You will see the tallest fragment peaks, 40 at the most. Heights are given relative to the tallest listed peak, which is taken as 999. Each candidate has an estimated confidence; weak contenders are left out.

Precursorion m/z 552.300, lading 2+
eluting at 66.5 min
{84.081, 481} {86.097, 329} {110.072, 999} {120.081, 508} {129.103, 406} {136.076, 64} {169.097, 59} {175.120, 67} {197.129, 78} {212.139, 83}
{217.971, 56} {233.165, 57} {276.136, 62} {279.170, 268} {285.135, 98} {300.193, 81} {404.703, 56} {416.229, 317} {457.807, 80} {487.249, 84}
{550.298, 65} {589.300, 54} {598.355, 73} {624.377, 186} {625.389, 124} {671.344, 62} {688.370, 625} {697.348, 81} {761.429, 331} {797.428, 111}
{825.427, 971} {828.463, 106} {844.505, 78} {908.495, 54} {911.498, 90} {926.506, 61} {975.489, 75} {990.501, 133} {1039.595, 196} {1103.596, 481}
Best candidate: KM[Oxidation]AELVHFL - 99%
PTMs: oxidation on M2 | Elemental formula: C51H82N12O13S | Calculated monoisotopic mass: 1102.5845 Da | Backbone bonds with an ion: 5 of 8 | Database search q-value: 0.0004 | Source protein: Melanoma-associated antigen 12 (MAGEA12, P43365) | Organism: Homo sapiens
Peaks accounted for:
- imm K-NH3, 84.081
- imm L/I, 86.097
- imm H, 110.072
- imm F, 120.081
- b(2)-CH4SO, 212.139
- b(2), 276.136
- y(2), 279.170
- internal HF, 285.135
- b(7)-NH3²⁺, 404.703
- y(3), 416.229
- b(5), 589.300
- b(6)-NH3, 671.344
- b(6), 688.370
- b(7)-CH4SO, 761.429
- a(7), 797.428
- b(7), 825.427
- y(7), 828.463
- b(8)-CH4SO, 908.495
- y(8)-CH4SO, 911.498
- y(8), 975.489
- p, 1103.596

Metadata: Sample source (organism): Homo sapiens. Sample details: extract: MHC class I immunoprecipitated peptides. No enzymatic digestion preceded the measurement of these peptides. MS instrument: orbitrap.